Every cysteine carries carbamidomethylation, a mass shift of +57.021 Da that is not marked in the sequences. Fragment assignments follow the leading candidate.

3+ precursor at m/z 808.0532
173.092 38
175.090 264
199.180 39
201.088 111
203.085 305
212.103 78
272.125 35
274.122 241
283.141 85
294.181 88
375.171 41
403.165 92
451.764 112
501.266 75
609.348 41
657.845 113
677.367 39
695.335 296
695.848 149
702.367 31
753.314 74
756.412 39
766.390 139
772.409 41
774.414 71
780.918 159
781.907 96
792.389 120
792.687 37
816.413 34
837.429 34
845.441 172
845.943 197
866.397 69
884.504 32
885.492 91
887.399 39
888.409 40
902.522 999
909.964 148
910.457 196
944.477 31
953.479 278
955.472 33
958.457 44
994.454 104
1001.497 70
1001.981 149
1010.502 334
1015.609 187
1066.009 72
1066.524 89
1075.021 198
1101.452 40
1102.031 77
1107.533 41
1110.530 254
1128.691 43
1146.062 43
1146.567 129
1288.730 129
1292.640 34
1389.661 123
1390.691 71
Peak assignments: y7 at 902.522 | y17(2+) at 1010.502 | b2 at 203.085 | y16(2+) at 953.479 | a2 at 175.090 | y19(2+) at 1110.530 | b3 at 274.122 | y18(2+) at 1075.021 | y14(2+) isotope at 845.943 | y8 at 1015.609 | y14(2+) at 845.441 | y13(2+) at 780.918 | y17-NH3(2+) at 1001.981 | y15(2+) at 909.964 | y10 at 1288.730 | y7(2+) at 451.764 | int. AE at 201.088 | b4 at 403.165 | y7-NH3 at 885.492 | y2 at 294.181 | y19-NH3(2+) at 1102.031 | y18-H2O(2+) at 1066.009 | y17-H2O(2+) at 1001.497 | y9 at 1128.691 | y20(2+) at 1146.062 | a4 at 375.171 | y13-NH3(2+) at 772.409 | int. PQRNL at 609.348 | int. PQRNLF at 756.412 | int. AE-CO at 173.092 | int. AAE at 272.125 | y16-H2O(2+) at 944.477
Peptide call: MAAENSEEGNTCIIPQRNLFK (prob. 99%)
Modified residues: only the fixed ones
Elemental formula: C101H164N30O35S2
Theoretical neutral mass: 2421.1417 Da
Error: -1.6 ppm
Intensity explained: 66%
Measured neutral mass: 2421.138 Da
Residues whose order the peaks leave open: G9-T11, P15-L19, F20-K21

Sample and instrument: The analysed material came from Homo sapiens. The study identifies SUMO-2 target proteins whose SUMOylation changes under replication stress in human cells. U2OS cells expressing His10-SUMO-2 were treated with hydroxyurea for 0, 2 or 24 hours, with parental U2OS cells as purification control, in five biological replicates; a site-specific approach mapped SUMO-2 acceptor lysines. Recorded for this sample: strain: U2OS; treatment: hydroxyurea; time: 2 h; extract: His10-SUMO-2 conjugate purification (denaturing). Precursor fragmentation: HCD.